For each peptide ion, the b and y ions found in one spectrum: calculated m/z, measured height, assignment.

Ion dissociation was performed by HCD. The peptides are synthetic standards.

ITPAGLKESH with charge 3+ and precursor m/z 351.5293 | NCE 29
156.0768	33	y1
215.1390	20	b2
243.1088	20	y2
250.6268	1	y4^2
307.1689	2	y5^2
335.6796	9	y6^2
371.1981	26	y7^2
372.1514	13	y3
419.7245	100	y8^2
440.2504	1	b5
470.2484	19	y9^2
500.2463	16	y4
613.3304	5	y5
670.3519	36	y6
741.3890	39	y7
838.4418	2	y8

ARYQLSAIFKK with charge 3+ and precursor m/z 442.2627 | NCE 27
147.1128	6	y1
211.6417	1	y3^2
228.1455	4	b2
260.1373	17	b4^2
268.1837	10	y4^2
275.2078	12	y2
303.7023	9	y5^2
316.6794	7	b5^2
347.2183	17	y6^2
360.1954	18	b6^2
391.2088	4	b3
395.7140	3	b7^2
403.7604	3	y7^2
422.2762	42	y3
452.2560	2	b8^2
519.2674	100	b4
535.3602	43	y4
589.8376	1	b10^2
606.3973	64	y5
627.3719	1	y10^2
632.3515	38	b5
693.4294	72	y6
719.3835	15	b6
790.4206	24	b7
806.5134	8	y7
903.5047	3	b8
1050.5731	2	b9

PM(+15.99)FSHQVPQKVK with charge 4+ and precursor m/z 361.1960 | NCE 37
147.1128	75	y1
245.0954	38	b2
246.1812	44	y2
300.1974	14	y5^2
308.6310	14	b5^2
372.6603	100	b6^2
374.2762	25	y3
392.1638	12	b3
422.1945	6	b7^2
479.1959	9	b4
502.3347	10	y4
599.3875	36	y5
616.2548	51	b5
744.3134	15	b6
843.3818	2	b7

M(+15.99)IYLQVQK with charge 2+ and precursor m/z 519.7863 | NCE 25
147.1128	14	y1
261.1267	34	b2
275.1714	9	y2
374.2398	14	y3
389.7265	3	y6^2
424.1901	19	b3
502.2984	16	y4
537.2741	4	b4
615.3824	32	y5
665.3327	6	b5
764.4011	6	b6
778.4457	100	y6
891.5298	8	y7
892.4597	2	b7

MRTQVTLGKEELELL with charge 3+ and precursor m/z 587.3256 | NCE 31
132.1019	100	y1
245.1860	59	y2
288.1489	6	b2
359.1892	6	b6^2
517.2551	18	b4
522.3028	5	y9^2
572.8108	8	b10^2
616.3235	43	b5
637.3321	21	b11^2
693.8741	15	b12^2
717.3712	26	b6
736.9139	94	y13^2
745.3978	17	y6
758.3954	33	b13^2
814.9374	8	b14^2
830.4553	46	b7
887.4767	18	b8
930.5142	6	y8
1015.5717	6	b9
1144.6143	6	b10

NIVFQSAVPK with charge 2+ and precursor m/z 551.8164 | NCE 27
147.1128	3	y1
228.1343	70	b2
244.1656	36	y2
327.2027	25	b3
343.2340	6	y3
388.7187	2	y7^2
414.2711	2	y4
438.2529	2	y8^2
474.2711	2	b4
494.7949	1	y9^2
501.3031	9	y5
602.3297	1	b5
629.3617	15	y6
689.3617	1	b6
776.4301	60	y7
859.4672	3	b8
875.4985	100	y8

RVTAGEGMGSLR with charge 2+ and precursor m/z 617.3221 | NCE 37
175.1190	100	y1
256.1768	7	b2
288.2030	10	y2
307.6665	2	b6^2
336.1772	5	b7^2
357.2245	6	b3
375.2350	3	y3
401.6974	2	b8^2
428.2616	6	b4
430.2082	3	b9^2
432.2565	7	y4
473.7242	2	b10^2
485.2831	8	b5
539.2715	1	y11^2
563.2970	5	y5
614.3256	36	b6
620.3185	52	y6
671.3471	40	b7
749.3610	5	y7
802.3876	18	b8
806.3825	27	y8
859.4091	26	b9
877.4196	29	y9
946.4411	36	b10
978.4673	60	y10
1059.5251	17	b11
1077.5358	43	y11

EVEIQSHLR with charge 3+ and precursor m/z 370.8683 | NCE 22
175.1190	7	y1
213.1346	4	y3^2
229.1183	5	b2
256.6506	25	y4^2
288.2030	10	y2
320.6799	48	y5^2
358.1609	1	b3
377.2219	73	y6^2
425.2619	11	y3
441.7432	100	y7^2
491.2774	4	y8^2
512.2939	34	y4
640.3525	21	y5
753.4366	1	y6

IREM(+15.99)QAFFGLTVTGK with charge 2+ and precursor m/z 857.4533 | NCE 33
147.1128	32	y1
204.1343	59	y2
305.1819	100	y3
404.2504	20	y4
505.2980	24	y5
548.7659	10	b9^2
655.8317	14	b11^2
674.3290	8	b5
675.4036	15	y7
745.3661	8	b6
892.4346	28	b7
969.5404	8	y9
1039.5029	23	b8
1096.5244	38	b9
1209.6085	23	b10
1310.6561	19	b11
1409.7246	13	b12

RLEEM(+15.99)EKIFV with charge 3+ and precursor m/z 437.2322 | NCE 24
118.0863	73	y1
265.1547	20	y2
270.1924	7	b2
338.1602	3	b5^2
399.2350	20	b3
466.7289	19	b7^2
506.3337	5	y4
523.2710	100	b8^2
528.2776	28	b4
596.8052	92	b9^2
635.3763	13	y5
675.3130	8	b5
804.3557	26	b6
932.4506	20	b7

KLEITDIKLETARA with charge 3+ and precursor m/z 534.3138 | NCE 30
242.1863	21	b2
246.1561	1	y2
317.1932	4	y3
330.6874	4	y6^2
371.2289	7	b3
394.7349	37	y7^2
418.2408	26	y4
451.2769	95	y8^2
471.2870	1	b8^2
484.3130	8	b4
508.7904	4	y9^2
527.8290	10	b9^2
547.2834	58	y5
559.3142	18	y10^2
585.3607	2	b5
592.3503	3	b10^2
615.8563	18	y11^2
660.3675	100	y6
680.3776	54	y12^2
700.3876	61	b6
736.9196	50	y13^2
788.4625	16	y7
813.4716	22	b7
901.5466	4	y8
941.5666	4	b8
1016.5735	3	y9
1117.6212	4	y10
1230.7052	1	y11

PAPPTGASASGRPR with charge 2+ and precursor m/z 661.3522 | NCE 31
169.0972	4	b2
175.1190	1	y1
266.1499	1	b3
272.1717	1	y2
363.2027	1	b4
480.2545	1	y10^2
485.2943	1	y4
528.7809	4	y11^2
572.3263	1	y5
577.3073	100	y12^2
592.3090	1	b7
612.8258	8	y13^2
643.3634	1	y6
730.3954	1	y7
801.4326	1	y8
858.4540	1	y9
959.5017	1	y10
1050.5327	1	b12
1056.5544	4	y11
1153.6073	2	y12

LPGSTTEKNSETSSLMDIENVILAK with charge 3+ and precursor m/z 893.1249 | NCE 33
147.1128	37	y1
211.1441	38	b2
218.1499	40	y2
268.1656	11	b3
331.2340	54	y3
355.1976	11	b4
444.3181	50	y4
456.2453	16	b5
572.7776	11	b11^2
623.3015	14	b12^2
657.4294	33	y6
686.3356	14	b7
710.3336	12	b14^2
786.4720	52	y7
814.4305	31	b8
889.9093	37	b17^2
899.5560	43	y8
1014.5830	78	y9
1144.5481	16	b11
1145.6234	100	y10
1258.7075	18	y11
1345.7396	20	y12

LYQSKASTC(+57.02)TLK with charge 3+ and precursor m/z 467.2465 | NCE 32
147.1128	38	y1
260.1969	15	y2
277.1547	18	b2
361.2445	10	y3
405.2133	2	b3
454.7471	17	y8^2
498.2632	30	y9^2
521.2752	19	y4
562.2924	30	y10^2
622.3229	22	y5
627.3134	4	b11^2
643.8241	90	y11^2
709.3549	60	y6
780.3920	100	y7
908.4870	27	y8
995.5190	62	y9